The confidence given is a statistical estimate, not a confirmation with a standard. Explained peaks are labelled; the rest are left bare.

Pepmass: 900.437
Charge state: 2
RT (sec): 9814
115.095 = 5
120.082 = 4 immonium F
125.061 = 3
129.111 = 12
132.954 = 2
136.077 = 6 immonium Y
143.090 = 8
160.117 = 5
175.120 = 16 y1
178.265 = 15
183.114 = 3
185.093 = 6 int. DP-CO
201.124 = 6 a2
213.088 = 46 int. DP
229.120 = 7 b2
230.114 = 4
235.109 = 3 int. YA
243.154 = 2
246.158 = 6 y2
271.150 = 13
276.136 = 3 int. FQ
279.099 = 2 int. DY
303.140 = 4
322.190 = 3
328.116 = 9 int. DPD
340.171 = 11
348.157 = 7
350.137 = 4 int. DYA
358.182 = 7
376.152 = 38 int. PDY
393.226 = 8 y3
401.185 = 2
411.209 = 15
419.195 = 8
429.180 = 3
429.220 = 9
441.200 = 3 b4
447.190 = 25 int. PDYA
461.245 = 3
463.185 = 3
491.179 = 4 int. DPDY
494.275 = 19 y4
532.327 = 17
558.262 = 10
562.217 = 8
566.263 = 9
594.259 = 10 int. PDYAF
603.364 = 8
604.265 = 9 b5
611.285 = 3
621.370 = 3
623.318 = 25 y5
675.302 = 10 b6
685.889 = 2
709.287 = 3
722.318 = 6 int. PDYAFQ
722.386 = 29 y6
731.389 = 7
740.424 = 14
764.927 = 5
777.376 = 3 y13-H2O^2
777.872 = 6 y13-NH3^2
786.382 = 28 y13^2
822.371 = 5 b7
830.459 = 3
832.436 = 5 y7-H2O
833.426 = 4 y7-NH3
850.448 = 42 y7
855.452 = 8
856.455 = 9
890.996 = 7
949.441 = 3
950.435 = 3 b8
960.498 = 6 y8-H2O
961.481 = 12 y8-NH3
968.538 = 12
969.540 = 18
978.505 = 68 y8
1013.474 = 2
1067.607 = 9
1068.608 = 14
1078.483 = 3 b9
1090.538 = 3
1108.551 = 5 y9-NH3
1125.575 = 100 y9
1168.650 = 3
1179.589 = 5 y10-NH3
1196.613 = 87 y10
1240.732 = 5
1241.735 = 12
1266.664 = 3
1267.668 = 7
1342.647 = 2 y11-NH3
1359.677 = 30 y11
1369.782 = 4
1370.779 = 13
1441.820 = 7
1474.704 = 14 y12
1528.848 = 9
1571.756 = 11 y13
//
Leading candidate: LDPDYAFQQVETFAR (confidence 0.99)
PTMs: none; Chemical formula: C82H118N20O26; Share of listed intensity explained: 66%; Bond coverage: 13 of 14; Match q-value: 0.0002; Protein match: Hypothetical conserved protein (RHE_PD00078, Q8KL07); Protein positions: 495-509; Measured neutral mass: 1798.859 Da; Order not shown by the fragments: L1-D2

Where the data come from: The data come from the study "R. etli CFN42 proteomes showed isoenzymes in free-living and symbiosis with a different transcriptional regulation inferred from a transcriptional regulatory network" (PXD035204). Organism of origin: Rhizobium etli CFN 42. Sample details: strain: CFN42; material: bacteroids from root nodules; setting: symbiosis with Phaseolus vulgaris; time: 18 days post-inoculation. Proteins were subjected to digestion with trypsin. The instrument was LTQ, and the fragmentation method was HCD.